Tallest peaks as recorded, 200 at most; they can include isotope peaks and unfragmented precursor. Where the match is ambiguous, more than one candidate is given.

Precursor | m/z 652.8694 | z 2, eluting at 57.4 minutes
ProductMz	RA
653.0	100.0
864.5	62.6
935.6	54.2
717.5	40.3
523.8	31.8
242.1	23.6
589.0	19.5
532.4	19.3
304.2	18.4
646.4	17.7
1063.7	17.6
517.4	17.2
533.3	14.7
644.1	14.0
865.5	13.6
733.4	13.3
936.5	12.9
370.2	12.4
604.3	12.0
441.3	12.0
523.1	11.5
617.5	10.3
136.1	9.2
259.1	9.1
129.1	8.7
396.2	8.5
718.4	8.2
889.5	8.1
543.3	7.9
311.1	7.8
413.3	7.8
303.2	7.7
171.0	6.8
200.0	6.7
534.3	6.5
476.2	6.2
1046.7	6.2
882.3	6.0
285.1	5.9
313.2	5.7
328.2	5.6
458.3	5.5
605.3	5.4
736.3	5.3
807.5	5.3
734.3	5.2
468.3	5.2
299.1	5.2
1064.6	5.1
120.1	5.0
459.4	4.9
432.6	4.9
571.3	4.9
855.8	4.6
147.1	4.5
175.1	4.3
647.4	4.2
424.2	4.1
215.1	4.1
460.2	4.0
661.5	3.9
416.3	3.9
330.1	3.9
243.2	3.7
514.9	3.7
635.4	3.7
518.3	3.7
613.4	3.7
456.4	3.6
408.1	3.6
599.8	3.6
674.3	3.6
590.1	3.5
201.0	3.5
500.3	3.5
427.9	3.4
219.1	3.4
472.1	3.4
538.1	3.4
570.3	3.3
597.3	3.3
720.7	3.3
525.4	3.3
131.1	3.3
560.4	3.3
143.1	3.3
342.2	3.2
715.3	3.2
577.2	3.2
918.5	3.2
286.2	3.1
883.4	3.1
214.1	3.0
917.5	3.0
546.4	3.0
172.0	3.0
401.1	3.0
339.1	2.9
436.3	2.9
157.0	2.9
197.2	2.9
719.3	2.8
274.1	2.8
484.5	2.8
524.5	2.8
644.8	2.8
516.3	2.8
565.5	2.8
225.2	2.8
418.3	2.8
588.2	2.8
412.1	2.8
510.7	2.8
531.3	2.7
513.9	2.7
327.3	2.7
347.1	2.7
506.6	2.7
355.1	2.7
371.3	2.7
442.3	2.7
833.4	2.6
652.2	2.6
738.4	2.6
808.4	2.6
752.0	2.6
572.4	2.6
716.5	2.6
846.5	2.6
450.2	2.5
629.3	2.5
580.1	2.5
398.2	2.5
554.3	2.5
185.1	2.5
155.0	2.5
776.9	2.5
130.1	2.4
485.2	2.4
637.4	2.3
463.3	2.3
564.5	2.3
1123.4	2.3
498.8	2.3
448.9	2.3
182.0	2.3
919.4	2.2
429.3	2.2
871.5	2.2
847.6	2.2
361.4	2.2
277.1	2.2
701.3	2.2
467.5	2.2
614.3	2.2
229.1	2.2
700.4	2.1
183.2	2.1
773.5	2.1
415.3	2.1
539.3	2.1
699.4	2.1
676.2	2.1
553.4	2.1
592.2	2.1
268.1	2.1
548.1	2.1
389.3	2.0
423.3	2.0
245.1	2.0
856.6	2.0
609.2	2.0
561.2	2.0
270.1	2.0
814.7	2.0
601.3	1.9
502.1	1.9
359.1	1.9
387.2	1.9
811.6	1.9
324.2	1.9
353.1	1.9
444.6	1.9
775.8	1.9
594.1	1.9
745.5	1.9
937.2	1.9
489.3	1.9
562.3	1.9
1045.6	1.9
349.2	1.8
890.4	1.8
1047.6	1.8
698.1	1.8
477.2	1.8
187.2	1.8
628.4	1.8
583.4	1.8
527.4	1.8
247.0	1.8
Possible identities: {"AGIQAFAETLRK": "99%"}
Modifications: none; Monoisotopic mass: 1303.7248 Da; Precursor error: -0.5 ppm; Share of listed intensity explained: 39%; Bonds covered: 11 of 11; Neutral mass: 1303.724 Da
Peak identities: 120.1 = imm F, 129.1 = b2, 147.1 = y1, 242.1 = b3, 303.2 = y2, 342.2 = a4, 370.2 = b4, 371.3 = b4 13C, 413.3 = a5, 416.3 = y3, 424.2 = b5-17, 441.3 = b5, 442.3 = b5 13C, 468.3 = y8^2, 517.4 = y4, 518.3 = y4 13C, 532.4 = y9^2, 570.3 = b6-18, 589.0 = y10^2, 617.5 = y11^2, 644.1 = precursor-18^2, 646.4 = y5, 647.4 = y5 13C, 717.5 = y6, 718.4 = y6 13C, 846.5 = y7-18, 864.5 = y7, 865.5 = y7 13C, 871.5 = b9-18, 889.5 = b9, 890.4 = b9 13C, 935.6 = y8, 936.5 = y8 13C, 1045.6 = y9-18, 1063.7 = y9, 1064.6 = y9 13C

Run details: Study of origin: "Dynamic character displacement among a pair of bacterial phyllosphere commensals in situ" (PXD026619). Species in the dataset: Rhizobium sp. Leaf68 and Sphingomonas sp. Leaf257. Proteolysis was carried out with trypsin. Instrument used: Orbitrap Fusion. Fragmentation used: HCD. Fragment tolerance: 0.5 m/z.